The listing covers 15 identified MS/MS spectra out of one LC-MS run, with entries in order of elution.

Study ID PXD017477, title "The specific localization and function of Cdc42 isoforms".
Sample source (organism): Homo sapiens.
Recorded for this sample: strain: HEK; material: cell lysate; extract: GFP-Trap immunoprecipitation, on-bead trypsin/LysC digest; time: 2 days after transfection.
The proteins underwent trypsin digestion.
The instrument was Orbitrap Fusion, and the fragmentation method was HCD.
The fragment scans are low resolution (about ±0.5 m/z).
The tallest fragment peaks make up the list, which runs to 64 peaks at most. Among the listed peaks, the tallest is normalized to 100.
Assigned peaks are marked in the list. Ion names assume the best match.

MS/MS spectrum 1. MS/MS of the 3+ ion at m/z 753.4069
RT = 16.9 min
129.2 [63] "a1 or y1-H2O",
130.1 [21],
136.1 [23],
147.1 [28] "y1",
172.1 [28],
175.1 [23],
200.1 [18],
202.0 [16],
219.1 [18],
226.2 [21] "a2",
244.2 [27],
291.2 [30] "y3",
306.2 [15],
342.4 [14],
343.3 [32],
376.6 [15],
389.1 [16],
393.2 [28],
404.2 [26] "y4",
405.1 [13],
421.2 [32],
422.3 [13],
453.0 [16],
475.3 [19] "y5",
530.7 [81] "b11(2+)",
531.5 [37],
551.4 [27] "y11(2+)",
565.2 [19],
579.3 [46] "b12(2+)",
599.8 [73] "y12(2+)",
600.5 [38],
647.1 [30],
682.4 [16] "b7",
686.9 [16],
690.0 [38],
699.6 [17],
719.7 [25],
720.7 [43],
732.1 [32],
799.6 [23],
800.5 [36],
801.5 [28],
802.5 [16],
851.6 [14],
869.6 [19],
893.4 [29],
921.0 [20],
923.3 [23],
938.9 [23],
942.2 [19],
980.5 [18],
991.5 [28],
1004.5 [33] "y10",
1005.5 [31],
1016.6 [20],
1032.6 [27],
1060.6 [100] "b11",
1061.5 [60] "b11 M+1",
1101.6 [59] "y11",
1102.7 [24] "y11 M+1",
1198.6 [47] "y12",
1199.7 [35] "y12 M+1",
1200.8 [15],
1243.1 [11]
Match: RPSAAAKPSGHPPPGDFIALGSK, 90%
Calculated mass: 2257.1967 Da | Precursor mass error: +0.9 ppm | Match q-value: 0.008 | From protein: Integrator complex subunit 1 (INTS1, Q8N201) | Position in protein: 11-33 | Residues the ladder does not order: R1-K7, P8-H11, P14-I18, G21-S22

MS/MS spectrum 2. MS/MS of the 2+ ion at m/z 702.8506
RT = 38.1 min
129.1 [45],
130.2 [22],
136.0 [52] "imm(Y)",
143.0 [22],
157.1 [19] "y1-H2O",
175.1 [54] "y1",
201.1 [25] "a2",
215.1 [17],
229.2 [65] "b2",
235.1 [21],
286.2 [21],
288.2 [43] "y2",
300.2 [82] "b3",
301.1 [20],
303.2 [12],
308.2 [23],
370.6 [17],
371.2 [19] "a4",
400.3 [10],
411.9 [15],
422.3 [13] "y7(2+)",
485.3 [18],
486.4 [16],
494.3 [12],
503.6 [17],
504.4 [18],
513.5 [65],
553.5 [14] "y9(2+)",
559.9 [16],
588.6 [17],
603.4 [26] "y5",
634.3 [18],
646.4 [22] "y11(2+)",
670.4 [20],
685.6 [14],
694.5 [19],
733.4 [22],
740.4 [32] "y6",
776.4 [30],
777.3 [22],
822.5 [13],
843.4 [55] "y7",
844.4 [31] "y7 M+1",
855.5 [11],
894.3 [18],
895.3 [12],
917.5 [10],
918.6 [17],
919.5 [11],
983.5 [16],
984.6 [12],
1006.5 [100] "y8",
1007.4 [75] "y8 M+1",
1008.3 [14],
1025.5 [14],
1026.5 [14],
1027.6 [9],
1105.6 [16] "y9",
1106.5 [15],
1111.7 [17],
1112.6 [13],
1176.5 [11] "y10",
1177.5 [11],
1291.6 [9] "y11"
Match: IDAVYCHSVELR, 90%
From protein: Neurofibromin (NF1, P21359) | Position in protein: 429-440

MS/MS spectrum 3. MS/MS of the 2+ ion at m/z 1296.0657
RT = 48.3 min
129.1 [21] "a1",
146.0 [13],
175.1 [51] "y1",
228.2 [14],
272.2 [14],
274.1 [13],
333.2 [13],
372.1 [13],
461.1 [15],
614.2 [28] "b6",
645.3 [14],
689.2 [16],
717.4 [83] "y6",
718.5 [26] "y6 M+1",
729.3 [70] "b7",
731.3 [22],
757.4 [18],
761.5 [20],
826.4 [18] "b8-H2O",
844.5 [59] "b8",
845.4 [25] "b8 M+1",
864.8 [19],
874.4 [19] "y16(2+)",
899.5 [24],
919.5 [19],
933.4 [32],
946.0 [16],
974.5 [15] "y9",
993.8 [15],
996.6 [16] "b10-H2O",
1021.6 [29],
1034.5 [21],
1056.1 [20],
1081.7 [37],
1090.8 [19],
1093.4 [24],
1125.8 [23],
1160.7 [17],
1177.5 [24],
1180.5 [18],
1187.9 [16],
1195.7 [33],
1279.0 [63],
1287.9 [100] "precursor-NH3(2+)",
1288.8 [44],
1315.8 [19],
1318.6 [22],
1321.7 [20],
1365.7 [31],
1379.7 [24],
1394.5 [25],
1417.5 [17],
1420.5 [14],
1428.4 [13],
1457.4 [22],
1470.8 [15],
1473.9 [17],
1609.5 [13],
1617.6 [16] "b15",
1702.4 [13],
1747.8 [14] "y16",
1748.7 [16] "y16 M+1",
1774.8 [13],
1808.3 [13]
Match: RSASPDDDLGSSNWEAADLGNEER, 90%
Calculated mass: 2590.1168 Da | Precursor mass error: +0.0 ppm | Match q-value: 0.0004 | From protein: Small acidic protein (SMAP, O00193) | Position in protein: 14-37 | Residues the ladder does not order: R1-D6, L9-E15, A16-D18, L19-E23

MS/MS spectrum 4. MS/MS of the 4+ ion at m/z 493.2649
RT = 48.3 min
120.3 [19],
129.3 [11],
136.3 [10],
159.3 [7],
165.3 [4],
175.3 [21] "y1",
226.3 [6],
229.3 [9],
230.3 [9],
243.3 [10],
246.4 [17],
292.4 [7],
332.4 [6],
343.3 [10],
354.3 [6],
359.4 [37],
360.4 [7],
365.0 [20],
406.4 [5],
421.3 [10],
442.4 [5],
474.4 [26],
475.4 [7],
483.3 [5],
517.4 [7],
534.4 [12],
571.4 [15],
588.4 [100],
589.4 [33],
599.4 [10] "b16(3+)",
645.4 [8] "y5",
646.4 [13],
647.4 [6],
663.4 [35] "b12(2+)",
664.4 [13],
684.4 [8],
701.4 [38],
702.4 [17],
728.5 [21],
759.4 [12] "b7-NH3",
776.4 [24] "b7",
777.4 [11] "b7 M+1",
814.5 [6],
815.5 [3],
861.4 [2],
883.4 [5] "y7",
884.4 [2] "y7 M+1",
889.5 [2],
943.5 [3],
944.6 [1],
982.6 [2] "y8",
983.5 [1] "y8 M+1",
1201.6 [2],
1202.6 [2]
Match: FQDAGKEVIVHTEDIIR, 85%
Calculated mass: 1969.0269 Da | Precursor mass error: +1.8 ppm | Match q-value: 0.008 | From protein: Exocyst complex component 6 (EXOC6, Q8TAG9) | Position in protein: 101-117 | Residues the ladder does not order: F1-E7, V8-I9, H11-T12, E13-I16

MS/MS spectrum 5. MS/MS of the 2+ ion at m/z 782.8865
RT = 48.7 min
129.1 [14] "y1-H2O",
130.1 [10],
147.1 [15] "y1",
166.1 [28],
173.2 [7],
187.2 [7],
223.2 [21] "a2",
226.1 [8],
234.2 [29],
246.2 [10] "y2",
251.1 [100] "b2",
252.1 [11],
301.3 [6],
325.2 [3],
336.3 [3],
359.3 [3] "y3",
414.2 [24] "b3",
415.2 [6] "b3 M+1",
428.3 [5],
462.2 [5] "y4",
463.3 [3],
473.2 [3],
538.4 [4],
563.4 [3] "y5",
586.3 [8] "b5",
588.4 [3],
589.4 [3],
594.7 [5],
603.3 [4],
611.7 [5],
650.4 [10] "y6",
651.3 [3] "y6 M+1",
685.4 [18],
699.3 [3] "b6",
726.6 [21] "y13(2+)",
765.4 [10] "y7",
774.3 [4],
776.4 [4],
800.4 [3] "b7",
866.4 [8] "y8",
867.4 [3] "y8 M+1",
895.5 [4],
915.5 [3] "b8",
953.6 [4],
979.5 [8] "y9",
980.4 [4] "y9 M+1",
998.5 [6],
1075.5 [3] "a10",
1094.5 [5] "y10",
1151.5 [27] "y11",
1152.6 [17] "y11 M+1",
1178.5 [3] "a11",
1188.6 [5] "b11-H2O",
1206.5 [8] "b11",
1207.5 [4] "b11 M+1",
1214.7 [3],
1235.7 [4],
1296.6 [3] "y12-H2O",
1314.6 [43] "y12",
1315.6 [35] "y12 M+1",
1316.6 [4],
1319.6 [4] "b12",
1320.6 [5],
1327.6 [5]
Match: LHYGDLTDSTCLVK, 90%
From protein: GDP-mannose 4,6 dehydratase (GMDS, O60547) | Position in protein: 82-95

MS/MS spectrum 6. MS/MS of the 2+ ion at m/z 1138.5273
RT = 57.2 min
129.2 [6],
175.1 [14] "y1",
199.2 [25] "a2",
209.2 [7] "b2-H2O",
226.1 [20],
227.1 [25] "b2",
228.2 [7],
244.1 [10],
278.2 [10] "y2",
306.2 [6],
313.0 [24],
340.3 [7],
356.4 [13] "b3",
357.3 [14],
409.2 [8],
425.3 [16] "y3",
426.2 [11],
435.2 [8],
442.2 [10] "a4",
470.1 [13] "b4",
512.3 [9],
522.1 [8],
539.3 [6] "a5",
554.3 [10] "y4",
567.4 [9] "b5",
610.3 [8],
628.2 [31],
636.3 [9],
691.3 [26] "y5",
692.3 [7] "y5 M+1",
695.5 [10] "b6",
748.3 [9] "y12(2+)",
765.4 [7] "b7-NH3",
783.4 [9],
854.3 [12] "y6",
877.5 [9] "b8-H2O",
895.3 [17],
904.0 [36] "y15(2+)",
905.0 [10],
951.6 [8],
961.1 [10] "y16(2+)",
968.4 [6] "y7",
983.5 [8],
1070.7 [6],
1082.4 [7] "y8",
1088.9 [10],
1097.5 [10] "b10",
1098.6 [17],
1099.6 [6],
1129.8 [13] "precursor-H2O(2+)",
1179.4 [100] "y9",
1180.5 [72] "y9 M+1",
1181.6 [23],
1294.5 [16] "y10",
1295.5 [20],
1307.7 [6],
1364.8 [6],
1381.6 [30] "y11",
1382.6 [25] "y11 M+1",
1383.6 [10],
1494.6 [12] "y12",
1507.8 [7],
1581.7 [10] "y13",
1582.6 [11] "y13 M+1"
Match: ILENPQSLSDPNNYHEFCR, 90%
From protein: Exportin-7 (XPO7, Q9UIA9) | Position in protein: 314-332

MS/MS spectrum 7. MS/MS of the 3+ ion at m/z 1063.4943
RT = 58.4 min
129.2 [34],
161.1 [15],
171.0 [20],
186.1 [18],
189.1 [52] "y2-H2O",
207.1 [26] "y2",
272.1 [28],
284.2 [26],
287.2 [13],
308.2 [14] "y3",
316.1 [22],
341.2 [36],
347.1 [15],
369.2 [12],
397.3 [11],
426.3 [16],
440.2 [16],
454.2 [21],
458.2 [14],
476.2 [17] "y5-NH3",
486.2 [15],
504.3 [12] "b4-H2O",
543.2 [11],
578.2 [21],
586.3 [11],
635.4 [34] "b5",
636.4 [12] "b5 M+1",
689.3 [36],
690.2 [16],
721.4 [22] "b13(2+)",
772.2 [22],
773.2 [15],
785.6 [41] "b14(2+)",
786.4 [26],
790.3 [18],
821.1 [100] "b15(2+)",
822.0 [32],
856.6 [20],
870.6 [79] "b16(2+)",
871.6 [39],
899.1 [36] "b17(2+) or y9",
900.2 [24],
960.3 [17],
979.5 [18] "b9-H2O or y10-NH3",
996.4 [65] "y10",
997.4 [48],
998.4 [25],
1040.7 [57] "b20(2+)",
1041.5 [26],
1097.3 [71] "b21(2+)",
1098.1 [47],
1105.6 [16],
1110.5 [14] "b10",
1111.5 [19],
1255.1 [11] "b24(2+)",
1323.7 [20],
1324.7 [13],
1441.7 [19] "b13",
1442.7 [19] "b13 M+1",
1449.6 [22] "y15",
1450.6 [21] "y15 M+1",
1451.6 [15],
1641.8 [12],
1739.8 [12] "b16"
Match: KYTELPHGAISEDQAVGPADIPCDSTGQTST, 90%
From protein: dCTP pyrophosphatase 1 (DCTPP1, Q9H773) | Position in protein: 140-170

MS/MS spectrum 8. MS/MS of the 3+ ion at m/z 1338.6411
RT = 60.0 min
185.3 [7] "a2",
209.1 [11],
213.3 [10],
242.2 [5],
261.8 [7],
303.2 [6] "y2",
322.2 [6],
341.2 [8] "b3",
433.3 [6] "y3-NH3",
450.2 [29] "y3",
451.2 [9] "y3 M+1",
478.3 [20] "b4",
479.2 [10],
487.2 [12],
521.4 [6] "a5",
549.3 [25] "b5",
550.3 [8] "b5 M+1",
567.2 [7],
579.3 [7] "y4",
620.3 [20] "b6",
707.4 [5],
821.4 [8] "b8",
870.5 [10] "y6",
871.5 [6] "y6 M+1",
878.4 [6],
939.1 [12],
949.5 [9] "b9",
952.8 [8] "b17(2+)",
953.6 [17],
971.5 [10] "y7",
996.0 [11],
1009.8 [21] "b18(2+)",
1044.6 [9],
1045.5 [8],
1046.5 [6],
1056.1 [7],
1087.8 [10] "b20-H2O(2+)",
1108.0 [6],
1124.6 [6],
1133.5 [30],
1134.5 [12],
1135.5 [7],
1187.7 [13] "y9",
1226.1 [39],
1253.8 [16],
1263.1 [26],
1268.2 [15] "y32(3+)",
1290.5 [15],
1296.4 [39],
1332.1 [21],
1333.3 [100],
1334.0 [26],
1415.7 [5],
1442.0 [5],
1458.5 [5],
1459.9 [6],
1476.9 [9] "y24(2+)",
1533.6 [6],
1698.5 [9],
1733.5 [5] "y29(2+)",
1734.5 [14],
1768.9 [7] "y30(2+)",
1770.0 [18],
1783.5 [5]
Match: VLQHAASNKLFEGENEHLSSMNNYLSETYQEFRK, 99%
Calculated mass: 4012.9014 Da | Precursor mass error: +0.0 ppm | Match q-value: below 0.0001 | From protein: Ras GTPase-activating-like protein IQGAP2 (IQGAP2, Q13576) | Position in protein: 1144-1177 | Residues the ladder does not order: V1-L2, S7-N8, F11-H17, S19-L25, S26-E27, Y29-Q30, R33-K34

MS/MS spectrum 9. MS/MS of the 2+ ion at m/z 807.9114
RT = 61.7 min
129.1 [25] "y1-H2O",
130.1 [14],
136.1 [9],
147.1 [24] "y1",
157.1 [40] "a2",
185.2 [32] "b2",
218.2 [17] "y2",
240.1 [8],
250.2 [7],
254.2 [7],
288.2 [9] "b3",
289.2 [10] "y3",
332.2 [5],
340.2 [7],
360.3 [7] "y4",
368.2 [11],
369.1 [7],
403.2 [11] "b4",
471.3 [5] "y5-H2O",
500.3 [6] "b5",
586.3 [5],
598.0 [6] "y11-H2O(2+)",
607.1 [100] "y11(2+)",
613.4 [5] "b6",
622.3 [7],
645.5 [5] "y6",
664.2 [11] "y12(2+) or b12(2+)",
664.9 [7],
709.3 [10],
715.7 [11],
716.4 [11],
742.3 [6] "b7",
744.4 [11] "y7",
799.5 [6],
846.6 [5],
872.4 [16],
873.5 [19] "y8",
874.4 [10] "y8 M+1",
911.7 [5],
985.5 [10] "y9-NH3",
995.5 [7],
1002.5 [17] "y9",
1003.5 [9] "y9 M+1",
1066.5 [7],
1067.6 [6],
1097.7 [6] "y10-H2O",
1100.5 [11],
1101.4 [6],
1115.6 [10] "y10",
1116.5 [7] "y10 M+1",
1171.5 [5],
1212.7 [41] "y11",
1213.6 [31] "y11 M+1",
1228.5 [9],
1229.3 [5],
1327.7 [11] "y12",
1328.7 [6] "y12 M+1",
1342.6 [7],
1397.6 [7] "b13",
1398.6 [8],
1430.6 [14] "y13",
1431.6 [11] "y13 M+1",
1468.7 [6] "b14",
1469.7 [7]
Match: ALCDPLEEVREAAAK, 90%
From protein: Stalled ribosome sensor GCN1 (GCN1, Q92616) | Position in protein: 2013-2027

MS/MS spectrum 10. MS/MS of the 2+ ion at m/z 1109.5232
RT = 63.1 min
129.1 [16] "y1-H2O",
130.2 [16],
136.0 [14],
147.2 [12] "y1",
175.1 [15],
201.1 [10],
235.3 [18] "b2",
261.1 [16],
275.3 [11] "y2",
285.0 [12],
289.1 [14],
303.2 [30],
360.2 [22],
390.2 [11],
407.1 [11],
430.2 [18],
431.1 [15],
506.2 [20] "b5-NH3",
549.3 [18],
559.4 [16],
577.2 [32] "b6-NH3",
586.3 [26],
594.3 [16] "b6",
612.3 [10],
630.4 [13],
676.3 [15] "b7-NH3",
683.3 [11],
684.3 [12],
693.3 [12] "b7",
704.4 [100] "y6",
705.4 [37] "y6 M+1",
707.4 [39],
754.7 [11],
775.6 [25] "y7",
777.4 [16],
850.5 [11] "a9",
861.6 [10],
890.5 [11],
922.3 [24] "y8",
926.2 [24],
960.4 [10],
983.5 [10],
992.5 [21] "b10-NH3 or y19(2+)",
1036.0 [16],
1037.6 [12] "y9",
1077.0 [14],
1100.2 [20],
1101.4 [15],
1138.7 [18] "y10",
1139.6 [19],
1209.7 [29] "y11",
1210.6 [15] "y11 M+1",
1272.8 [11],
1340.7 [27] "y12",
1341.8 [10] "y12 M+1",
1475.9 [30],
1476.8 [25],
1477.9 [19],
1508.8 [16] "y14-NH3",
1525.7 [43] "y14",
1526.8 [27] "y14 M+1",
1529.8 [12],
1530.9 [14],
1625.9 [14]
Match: YAACNAVGQMATDFAPGFQKK, 90%
From protein: Importin-5 (IPO5, O00410) | Position in protein: 417-437

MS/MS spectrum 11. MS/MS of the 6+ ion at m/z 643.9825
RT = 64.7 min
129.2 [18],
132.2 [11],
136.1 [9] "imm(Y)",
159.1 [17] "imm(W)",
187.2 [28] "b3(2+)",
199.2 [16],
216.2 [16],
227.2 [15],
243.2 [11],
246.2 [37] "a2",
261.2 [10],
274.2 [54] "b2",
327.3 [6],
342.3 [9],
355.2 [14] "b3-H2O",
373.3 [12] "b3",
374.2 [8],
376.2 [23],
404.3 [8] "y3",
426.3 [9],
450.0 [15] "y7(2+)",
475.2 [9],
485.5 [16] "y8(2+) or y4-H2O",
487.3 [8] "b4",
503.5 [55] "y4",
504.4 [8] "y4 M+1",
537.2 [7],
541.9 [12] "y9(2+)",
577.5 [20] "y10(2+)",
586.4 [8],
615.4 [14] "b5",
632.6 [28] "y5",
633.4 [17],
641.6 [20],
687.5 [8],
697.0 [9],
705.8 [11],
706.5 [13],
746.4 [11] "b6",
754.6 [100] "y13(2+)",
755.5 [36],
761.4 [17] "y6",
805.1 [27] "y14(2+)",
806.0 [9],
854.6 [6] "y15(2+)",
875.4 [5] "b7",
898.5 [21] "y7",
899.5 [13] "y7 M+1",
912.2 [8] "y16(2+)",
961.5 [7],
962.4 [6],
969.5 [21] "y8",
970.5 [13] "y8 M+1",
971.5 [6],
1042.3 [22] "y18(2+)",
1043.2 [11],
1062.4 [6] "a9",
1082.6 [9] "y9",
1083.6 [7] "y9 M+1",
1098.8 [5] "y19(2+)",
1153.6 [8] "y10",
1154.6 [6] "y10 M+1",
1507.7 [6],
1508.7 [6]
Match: SWVNQMESQTGEASKLPYDVTPEQALAHEEVKTR, 99%
Calculated mass: 3857.8530 Da | Precursor mass error: -0.4 ppm | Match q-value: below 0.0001 | From protein: Ras GTPase-activating-like protein IQGAP1 (IQGAP1, P46940) | Position in protein: 1097-1130 | Residues the ladder does not order: S1-W2, S8-K15, P17-Y18, P22-Q24, K32-R34

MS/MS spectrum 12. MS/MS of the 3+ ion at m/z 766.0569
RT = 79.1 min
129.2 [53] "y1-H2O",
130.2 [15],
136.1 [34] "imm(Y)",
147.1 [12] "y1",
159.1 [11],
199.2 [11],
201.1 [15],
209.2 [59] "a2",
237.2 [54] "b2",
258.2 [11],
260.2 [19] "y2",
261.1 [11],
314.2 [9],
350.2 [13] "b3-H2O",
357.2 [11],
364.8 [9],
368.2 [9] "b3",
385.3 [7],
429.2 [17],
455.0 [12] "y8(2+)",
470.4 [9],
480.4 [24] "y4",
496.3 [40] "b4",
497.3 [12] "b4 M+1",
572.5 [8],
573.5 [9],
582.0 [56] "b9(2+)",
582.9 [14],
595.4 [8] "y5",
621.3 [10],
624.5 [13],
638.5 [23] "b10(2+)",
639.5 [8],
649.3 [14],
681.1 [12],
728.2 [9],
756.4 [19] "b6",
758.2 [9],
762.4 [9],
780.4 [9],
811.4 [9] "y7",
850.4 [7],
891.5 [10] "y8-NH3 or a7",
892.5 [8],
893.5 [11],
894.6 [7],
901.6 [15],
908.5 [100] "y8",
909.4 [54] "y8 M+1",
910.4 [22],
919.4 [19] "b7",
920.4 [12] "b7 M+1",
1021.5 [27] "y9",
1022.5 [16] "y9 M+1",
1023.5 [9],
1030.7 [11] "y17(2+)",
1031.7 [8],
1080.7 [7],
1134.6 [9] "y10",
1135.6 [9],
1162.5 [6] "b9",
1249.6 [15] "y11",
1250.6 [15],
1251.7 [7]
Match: HVMQPYYKDILPCLDGYLK, 90%
From protein: DNA-dependent protein kinase catalytic subunit (PRKDC, P78527) | Position in protein: 783-801

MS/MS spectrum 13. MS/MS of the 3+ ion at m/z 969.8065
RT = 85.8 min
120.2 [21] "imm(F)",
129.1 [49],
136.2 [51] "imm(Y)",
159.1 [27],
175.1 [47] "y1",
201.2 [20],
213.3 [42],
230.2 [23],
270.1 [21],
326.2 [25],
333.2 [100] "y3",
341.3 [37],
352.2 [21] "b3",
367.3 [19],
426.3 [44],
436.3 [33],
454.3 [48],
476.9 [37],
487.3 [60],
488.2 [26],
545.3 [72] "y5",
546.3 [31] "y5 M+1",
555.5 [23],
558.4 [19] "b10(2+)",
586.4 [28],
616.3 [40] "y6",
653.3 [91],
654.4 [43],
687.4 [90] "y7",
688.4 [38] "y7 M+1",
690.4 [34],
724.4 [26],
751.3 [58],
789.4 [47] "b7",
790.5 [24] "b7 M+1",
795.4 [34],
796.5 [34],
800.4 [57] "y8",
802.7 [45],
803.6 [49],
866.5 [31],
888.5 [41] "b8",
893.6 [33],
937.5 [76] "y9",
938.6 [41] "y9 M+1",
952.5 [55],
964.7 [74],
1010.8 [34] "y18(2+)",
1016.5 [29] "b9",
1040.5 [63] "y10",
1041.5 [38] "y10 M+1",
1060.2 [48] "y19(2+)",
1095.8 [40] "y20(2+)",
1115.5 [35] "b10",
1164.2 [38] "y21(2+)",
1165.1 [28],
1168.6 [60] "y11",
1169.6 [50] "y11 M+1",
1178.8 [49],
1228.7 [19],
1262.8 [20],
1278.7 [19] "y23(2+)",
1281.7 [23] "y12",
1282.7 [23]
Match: GFFTQHAVQVFNSYIQCHLAAPDGTR, 90%
From protein: Exportin-4 (XPO4, Q9C0E2) | Position in protein: 423-448

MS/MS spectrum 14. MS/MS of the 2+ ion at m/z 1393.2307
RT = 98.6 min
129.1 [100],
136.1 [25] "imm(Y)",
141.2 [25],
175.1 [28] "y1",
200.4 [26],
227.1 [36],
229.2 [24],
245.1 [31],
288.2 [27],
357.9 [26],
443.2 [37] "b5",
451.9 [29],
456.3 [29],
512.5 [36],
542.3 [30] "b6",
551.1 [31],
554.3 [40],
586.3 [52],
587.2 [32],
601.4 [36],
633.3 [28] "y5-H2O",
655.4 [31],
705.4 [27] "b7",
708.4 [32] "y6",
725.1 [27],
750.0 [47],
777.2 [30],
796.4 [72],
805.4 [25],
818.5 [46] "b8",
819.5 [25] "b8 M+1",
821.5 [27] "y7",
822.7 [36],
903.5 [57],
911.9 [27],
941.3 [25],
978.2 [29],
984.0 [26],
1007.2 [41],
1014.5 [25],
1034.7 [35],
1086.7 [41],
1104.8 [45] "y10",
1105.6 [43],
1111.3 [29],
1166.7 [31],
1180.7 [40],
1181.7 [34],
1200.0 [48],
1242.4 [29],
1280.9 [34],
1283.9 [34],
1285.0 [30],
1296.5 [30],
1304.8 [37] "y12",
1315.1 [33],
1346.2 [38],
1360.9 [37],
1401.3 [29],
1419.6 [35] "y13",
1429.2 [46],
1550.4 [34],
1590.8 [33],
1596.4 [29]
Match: AADKGVYIIGSSGFDSIPADLGVIYTR, 90%
Calculated mass: 2784.4334 Da | Precursor mass error: +4.8 ppm | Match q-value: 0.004 | From protein: Saccharopine dehydrogenase-like oxidoreductase (SCCPDH, Q8NBX0) | Position in protein: 141-167 | Residues the ladder does not order: A1-G5, I9-F14, S16-I17, P18-D20, G22-T26

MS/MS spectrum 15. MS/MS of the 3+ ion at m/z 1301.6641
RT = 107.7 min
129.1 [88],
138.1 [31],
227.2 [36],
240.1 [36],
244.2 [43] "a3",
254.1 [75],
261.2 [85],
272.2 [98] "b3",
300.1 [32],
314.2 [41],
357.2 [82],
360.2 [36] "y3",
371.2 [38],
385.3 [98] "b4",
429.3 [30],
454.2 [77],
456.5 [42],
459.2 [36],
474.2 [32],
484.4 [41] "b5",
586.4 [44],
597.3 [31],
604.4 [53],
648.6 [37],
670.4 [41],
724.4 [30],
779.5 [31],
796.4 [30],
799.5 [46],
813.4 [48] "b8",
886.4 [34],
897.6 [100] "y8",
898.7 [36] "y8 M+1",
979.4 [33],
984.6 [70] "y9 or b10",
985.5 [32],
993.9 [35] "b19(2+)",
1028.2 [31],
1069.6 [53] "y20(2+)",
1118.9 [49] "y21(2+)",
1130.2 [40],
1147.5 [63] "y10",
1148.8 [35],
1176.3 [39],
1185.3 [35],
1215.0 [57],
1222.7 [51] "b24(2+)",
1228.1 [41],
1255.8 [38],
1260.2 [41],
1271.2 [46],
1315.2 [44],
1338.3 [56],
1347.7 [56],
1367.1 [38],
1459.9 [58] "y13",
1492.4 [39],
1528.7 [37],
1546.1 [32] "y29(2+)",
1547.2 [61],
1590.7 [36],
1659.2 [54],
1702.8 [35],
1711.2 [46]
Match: ASLLVSNQNGNMYTSSVYGSLASVLAQYSPQQLAGKR, 90%
Calculated mass: 3901.9633 Da | Precursor mass error: +1.8 ppm | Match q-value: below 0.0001 | From protein: Hydroxymethylglutaryl-CoA synthase, cytoplasmic (HMGCS1, Q01581) | Position in protein: 333-369 | Residues the ladder does not order: A1-L3, S6-Q8, N9-S16, Y18-G19, S20-V24, L25-Q27, Y28-S29, P30-A34, G35-R37